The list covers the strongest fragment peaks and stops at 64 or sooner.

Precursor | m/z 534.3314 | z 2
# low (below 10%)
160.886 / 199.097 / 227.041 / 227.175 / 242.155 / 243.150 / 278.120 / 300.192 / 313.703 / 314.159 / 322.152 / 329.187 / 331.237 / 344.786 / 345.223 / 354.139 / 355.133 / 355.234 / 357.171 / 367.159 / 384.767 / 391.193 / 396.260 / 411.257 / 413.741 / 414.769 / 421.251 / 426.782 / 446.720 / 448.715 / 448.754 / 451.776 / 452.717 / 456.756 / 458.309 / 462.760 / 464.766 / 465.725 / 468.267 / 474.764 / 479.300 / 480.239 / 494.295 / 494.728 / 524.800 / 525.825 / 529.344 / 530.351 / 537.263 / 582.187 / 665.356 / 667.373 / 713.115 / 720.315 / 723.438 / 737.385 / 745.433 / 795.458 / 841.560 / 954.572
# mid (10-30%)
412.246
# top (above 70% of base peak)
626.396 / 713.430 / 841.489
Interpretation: ILQSPALGLR (firm)
Mods: none | Precursor error: -1.5 ppm | Explained intensity: 74% | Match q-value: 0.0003 | Stretches of unproven order: G8-R10
Interpreted peaks: y3 at 345.223; y4 at 458.309; y5 at 529.344; y6 at 626.396; y6²⁺ at 313.703; y7 at 713.430; y8 at 841.489; y8²⁺ at 421.251; y9 at 954.572; b2 at 227.175; b3 at 355.234; b7 at 723.438; y8-H2O²⁺ at 412.246; parent-NH3²⁺ at 525.825

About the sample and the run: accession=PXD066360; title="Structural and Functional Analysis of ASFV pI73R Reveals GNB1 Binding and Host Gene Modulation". Species: Sus scrofa domesticus. Conditions of this sample: strain: WSL (wild boar lung cell line); material: cells; genotype: overexpression of ASFV pI73R-GFP. Digestion of the proteins employed trypsin. The mass spectrometer was timsTOF Pro.